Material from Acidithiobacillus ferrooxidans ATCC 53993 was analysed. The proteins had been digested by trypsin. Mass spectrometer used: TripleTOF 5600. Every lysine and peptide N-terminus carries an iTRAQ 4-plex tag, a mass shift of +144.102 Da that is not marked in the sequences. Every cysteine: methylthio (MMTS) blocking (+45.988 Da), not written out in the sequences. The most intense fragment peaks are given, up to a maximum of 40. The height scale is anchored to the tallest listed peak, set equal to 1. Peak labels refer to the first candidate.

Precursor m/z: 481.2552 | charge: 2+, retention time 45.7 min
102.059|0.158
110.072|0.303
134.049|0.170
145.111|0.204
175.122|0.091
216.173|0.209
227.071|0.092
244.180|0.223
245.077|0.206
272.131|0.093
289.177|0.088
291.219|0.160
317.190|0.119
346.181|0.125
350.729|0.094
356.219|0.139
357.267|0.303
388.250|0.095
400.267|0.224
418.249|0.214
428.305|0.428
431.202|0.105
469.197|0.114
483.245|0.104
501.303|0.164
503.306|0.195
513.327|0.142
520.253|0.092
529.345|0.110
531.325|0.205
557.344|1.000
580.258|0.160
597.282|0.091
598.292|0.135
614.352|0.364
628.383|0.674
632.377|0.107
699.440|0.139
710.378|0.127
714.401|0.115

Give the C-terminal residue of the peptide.
Aspartate, written D.

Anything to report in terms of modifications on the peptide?
No modifications to list.

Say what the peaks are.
[(244.180, "b1"), (357.267, "b2"), (428.305, "b3"), (557.344, "b4"), (628.383, "b5"), (245.077, "y2-H2O"), (145.111, "whole tag")]

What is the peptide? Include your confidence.
- VLAEAAED [0.90]